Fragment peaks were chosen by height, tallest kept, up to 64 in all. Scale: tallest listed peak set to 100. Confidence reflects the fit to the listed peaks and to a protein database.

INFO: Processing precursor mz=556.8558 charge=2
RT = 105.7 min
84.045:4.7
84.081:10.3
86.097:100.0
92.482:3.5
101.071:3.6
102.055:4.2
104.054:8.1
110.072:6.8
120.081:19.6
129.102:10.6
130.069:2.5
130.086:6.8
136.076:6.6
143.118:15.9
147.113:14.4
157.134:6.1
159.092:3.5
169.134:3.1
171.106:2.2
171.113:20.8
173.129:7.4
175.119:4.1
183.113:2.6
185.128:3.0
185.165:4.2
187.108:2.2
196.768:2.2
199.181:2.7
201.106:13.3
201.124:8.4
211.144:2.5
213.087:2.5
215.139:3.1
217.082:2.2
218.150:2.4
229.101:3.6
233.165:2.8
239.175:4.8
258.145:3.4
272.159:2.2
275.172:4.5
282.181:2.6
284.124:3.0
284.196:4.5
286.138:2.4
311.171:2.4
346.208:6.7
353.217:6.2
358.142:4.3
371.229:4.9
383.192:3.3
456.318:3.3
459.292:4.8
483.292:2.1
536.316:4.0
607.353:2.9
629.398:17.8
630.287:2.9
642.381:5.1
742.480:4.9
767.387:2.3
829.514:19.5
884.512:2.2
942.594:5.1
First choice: VAISLGLLAGAK [near certain, 99%]
PTMs: none | Formula: C51H93N13O14 | Calculated mass: 1111.6965 Da | Protein's organism: Dicentrarchus labrax
Identified fragments:
86.10,imm. L/I
171.11,b2
829.51,y9
629.40,y7
143.12,a2
147.11,y1
129.10,y1-H2O
84.08,imm. K-NH3
201.12,y2-NH3
130.09,y1-NH3
346.21,y4
353.22,b4-H2O
157.13,int AI-CO
942.59,y10
371.23,b4
742.48,y8
459.29,y5
284.20,b3
275.17,y3
258.15,y3-NH3
185.13,int AI
218.15,y2
272.16,int AIS

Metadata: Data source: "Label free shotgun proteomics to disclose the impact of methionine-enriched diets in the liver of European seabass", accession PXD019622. Organism of origin: Dicentrarchus labrax. Sample conditions: material: liver; time: 85 days of feeding. Digestion of the proteins employed trypsin. Instrument: Q Exactive.